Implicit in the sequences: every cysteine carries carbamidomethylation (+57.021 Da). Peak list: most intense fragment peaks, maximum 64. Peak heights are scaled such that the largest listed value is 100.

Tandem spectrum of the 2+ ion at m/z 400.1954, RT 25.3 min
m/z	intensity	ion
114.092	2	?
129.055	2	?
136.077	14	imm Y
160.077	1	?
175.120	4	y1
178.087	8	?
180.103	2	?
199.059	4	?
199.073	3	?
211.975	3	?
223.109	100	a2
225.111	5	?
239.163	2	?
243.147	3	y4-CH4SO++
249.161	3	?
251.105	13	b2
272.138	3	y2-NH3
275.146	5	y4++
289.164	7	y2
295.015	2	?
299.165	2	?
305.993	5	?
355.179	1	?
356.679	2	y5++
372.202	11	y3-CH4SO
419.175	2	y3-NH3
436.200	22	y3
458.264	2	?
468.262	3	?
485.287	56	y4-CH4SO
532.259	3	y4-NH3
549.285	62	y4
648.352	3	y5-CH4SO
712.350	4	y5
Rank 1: SYLM[+15.9949]NR
Conf.: 99%
Modifications: oxidation on M4
Monoisotopic mass: 798.3694 Da
Bonds covered: 5 of 5
From protein: Guanylate-binding protein 4 (GBP4, Q96PP9)
Residues: 67-72
Taxon: Homo sapiens

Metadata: Origin (species): Homo sapiens. Proteolytic enzyme: trypsin. MS2 fragmentation method: HCD.